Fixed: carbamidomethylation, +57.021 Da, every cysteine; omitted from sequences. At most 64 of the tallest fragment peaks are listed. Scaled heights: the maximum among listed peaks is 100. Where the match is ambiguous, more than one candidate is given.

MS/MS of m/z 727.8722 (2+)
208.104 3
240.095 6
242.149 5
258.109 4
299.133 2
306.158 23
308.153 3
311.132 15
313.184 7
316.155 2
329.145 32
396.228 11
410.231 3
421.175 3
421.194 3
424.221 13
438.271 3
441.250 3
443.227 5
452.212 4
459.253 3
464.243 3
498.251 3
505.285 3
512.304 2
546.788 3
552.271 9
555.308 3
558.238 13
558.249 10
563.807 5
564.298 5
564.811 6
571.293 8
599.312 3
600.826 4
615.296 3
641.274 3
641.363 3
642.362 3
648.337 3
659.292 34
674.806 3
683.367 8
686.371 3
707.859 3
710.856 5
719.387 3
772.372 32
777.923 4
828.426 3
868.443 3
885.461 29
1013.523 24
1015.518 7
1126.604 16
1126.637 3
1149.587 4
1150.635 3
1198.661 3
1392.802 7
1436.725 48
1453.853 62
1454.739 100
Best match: EQALQLLTHDMR 99%
Calculated mass: 1453.7347 Da | Precursor mass error: -3.4 ppm | From protein: histidine kinase (CCNA_03436, A0A0H3CBK8) | Observed mass: 1453.730 Da | Order taken from the database: E1-Q2, M11-R12
Marked peaks: 306.158 y2; 421.194 y3; 558.249 y4; 659.292 y5; 772.372 y6; 885.461 y7; 443.227 y7²⁺; 1013.523 y8; 1126.604 y9; 563.807 y9²⁺; 599.312 y10²⁺; 258.109 b2; 329.145 b3; 683.367 b6; 1149.587 b10; 641.274 y5-H2O; 868.443 y7-NH3; 498.251 y8-H2O²⁺; 240.095 b2-H2O; 311.132 b3-H2O; 424.221 b4-H2O; 552.271 b5-H2O; 1454.739 parent; 242.149 internal LQ; 313.184 internal QAL

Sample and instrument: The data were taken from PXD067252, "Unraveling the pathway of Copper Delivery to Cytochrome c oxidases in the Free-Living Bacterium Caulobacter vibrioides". Organism(s): Caulobacter vibrioides NA1000. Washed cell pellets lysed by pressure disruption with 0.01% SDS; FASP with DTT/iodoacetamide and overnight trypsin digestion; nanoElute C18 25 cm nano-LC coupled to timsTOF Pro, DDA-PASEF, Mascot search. Experimental condition: strain: NA1000; material: whole cells. Protease for the digest: trypsin. Recorded on timsTOF Pro.